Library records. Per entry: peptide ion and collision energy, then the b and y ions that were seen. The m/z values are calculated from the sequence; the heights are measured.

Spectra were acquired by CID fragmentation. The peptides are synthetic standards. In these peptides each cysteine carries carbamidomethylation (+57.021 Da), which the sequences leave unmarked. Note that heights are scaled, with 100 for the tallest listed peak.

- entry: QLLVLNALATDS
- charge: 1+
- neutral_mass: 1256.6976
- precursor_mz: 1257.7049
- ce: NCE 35
mz[454.302] = 3 "b4"
mz[506.246] = 2 "y5"
mz[567.386] = 5 "b5"
mz[577.283] = 3 "y6"
mz[681.429] = 6 "b6"
mz[691.326] = 6 "y7"
mz[752.466] = 22 "b7"
mz[804.410] = 15 "y8"
mz[865.551] = 38 "b8"
mz[903.478] = 6 "y9"
mz[936.588] = 69 "b9"
mz[1016.562] = 5 "y10"
mz[1037.635] = 55 "b10"
mz[1152.662] = 100 "b11"

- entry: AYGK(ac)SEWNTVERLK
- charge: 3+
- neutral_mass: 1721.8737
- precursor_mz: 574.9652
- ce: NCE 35
mz[235.108] = 4 "b2"
mz[292.129] = 2 "b3"
mz[462.235] = 2 "b4"
mz[489.719] = 1 "b8++"
mz[523.293] = 1 "y8++"
mz[631.330] = 12 "y10++"
mz[716.383] = 4 "y11++"
mz[745.457] = 100 "y6"
mz[826.426] = 3 "y13++"

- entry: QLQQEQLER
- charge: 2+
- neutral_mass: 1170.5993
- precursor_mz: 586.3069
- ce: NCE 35
mz[175.119] = 16 "y1"
mz[242.150] = 16 "b2"
mz[304.162] = 64 "y2"
mz[370.208] = 16 "b3"
mz[401.706] = 4 "y6++"
mz[417.246] = 81 "y3"
mz[465.736] = 42 "y7++"
mz[498.267] = 6 "b4"
mz[522.278] = 6 "y8++"
mz[545.304] = 83 "y4"
mz[627.310] = 9 "b5"
mz[674.347] = 91 "y5"
mz[755.368] = 5 "b6"
mz[802.405] = 100 "y6"
mz[868.452] = 6 "b7"
mz[930.464] = 64 "y7"
mz[997.495] = 10 "b8"
mz[1043.548] = 2 "y8"

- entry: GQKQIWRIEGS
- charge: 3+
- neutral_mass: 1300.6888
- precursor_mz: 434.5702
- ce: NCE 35
mz[163.071] = 9 "y2"
mz[186.087] = 6 "b2"
mz[221.624] = 1 "b4++"
mz[278.166] = 6 "b5++"
mz[281.153] = 1 "y5++"
mz[292.114] = 3 "y3"
mz[314.182] = 4 "b3"
mz[371.206] = 21 "b6++"
mz[374.193] = 12 "y6++"
mz[405.198] = 13 "y4"
mz[442.241] = 6 "b4"
mz[449.256] = 16 "b7++"
mz[505.798] = 19 "b8++"
mz[555.325] = 9 "b5"
mz[558.812] = 36 "y9++"
mz[561.299] = 33 "y5"
mz[570.320] = 100 "b9++"
mz[598.830] = 66 "b10++"
mz[622.841] = 1 "y10++"
mz[747.378] = 12 "y6"